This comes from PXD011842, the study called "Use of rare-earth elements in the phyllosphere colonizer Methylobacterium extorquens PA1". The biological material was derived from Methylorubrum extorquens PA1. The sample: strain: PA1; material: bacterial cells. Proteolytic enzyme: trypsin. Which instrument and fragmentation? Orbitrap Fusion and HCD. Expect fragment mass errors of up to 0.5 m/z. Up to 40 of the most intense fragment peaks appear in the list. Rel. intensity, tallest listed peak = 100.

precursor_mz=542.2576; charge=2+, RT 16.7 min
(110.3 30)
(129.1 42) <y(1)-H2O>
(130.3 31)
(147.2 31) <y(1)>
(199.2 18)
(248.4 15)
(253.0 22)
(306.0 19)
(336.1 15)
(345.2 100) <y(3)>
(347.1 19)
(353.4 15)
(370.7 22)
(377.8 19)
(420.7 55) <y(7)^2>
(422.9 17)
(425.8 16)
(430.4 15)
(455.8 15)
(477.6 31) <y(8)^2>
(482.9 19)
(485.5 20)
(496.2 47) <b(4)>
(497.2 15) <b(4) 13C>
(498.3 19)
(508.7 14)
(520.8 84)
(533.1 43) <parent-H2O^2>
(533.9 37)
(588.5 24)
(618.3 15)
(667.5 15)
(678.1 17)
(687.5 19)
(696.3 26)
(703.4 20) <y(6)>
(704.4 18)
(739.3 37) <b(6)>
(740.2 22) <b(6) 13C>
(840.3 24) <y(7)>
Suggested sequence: [+43.0058]-SLHDQDPTK
Estimated confidence: 80%